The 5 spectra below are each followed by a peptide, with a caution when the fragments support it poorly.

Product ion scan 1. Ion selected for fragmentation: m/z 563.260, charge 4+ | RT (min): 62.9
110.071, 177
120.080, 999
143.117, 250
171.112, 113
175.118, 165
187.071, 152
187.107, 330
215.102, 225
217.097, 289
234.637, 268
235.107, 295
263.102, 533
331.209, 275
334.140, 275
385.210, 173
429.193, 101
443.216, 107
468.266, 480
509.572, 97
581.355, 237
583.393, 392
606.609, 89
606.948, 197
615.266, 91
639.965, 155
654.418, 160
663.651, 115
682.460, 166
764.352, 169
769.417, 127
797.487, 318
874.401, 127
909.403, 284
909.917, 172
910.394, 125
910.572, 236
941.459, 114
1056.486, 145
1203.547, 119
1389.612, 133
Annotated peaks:
y1 175.118
y3 331.209
y4 468.266
y4^2 234.637
y5 581.355
y7 769.417
y7^2 385.210
y9 941.459
y10 1056.486
y11 1203.547
y13^3 509.572
y16^2 909.403
y16^3 606.609
b2 263.102
b3 334.140
a2 235.107
internal AV-28 143.117
internal AV 171.112
internal DA 187.071
immonium H 110.071
immonium F 120.080
Possible peptides: {"FDAVAGYHWFDGDGMIHGVR": "confident, 99%"}
Mods: none
Molecular formula: C103H140N28O28S

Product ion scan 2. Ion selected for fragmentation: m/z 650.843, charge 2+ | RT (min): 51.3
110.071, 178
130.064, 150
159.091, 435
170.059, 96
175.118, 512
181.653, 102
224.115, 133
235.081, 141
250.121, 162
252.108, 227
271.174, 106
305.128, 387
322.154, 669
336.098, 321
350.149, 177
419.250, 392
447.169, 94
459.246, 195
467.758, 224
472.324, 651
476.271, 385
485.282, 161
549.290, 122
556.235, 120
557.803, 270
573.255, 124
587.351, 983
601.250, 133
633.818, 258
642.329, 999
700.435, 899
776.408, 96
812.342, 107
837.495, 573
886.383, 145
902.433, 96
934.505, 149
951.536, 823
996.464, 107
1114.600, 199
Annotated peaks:
y1 175.118
y4 472.324
y5 587.351
y6 700.435
y7 837.495
y7^2 419.250
y8 951.536
y8^2 476.271
y9 1114.600
y9^2 557.803
b2 350.149
b4 601.250
y2-17 271.174
y8-17 934.505
y8-17^2 467.758
y9-17^2 549.290
b3-17 447.169
b6-17 812.342
b8-17 996.464
a2 322.154
a4 573.255
parent-17^2 642.329
internal NH-28 224.115
internal NH 252.108
immonium H 110.071
immonium W 159.091
Possible peptides: {"WYNHIDALLR": "confident, 99%"}
Mods: none
Molecular formula: C61H89N17O15

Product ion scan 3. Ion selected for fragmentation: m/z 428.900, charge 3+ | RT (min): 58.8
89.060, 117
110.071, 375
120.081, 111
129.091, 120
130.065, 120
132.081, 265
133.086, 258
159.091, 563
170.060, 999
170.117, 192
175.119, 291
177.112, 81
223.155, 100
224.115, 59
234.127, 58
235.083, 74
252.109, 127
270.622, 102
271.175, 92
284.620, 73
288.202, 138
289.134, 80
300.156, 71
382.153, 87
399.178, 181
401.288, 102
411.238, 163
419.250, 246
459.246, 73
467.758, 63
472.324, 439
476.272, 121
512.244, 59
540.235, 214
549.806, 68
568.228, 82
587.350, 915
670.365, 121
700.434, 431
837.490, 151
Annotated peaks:
y1 175.119
y2 288.202
y3 401.288
y4 472.324
y5 587.350
y6 700.434
y7 837.490
y7^2 419.250
y8^2 476.272
y9^2 549.806
y2-17 271.175
y8-17^2 467.758
b4-17 568.228
b4-17^2 284.620
internal NH-28 224.115
internal NH 252.109
internal IDA 300.156
internal FNH 399.178
immonium H 110.071
immonium F 120.081
immonium W 159.091
Possible peptides: {"WFNHIDALLR": "confident, 99%"}
Mods: none
Molecular formula: C61H89N17O14

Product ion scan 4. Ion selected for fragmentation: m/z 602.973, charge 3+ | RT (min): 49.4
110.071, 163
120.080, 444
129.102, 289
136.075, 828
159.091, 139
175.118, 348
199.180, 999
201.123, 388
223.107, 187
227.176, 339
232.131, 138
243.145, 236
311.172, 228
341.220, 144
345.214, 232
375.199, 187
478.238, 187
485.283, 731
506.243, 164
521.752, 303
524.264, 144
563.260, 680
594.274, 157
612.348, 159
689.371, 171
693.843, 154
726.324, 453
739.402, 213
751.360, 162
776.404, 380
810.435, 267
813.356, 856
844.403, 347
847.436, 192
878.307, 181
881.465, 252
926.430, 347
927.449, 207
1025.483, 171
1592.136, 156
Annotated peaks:
y3 375.199
y4 506.243
y5 563.260
y6 726.324
y7 813.356
b2 227.176
b3 341.220
b7 739.402
b8 810.435
b9 881.465
y1-18 129.102
y2-18 243.145
a2 199.180
internal LS 201.123
immonium Y 136.075
Possible peptides: {"IINEPTAAALSYGMNNK": "confident, 99%"}
Mods: none
Molecular formula: C78H127N21O26S

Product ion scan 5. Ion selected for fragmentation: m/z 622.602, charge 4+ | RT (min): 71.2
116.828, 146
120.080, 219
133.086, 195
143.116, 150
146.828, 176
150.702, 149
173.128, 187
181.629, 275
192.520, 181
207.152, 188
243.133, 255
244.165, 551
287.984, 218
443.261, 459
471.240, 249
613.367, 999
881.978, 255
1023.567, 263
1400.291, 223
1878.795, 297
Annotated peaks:
y2 244.165
y4 443.261
y6 613.367
b4 471.240
internal IE 243.133
immonium F 120.080
Possible peptides: {"EVIELPIKHPELFESLGIAQPK": "tentative, 60%", "something else": "tentative, 40%"}

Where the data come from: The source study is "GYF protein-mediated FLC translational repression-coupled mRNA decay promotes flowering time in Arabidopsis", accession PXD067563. The analysed material came from Arabidopsis thaliana. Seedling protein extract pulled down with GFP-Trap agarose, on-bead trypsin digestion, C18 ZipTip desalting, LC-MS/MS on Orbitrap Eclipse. Digestion of the proteins employed trypsin. The fragmentation method was HCD, and the measurements were made on Orbitrap Eclipse.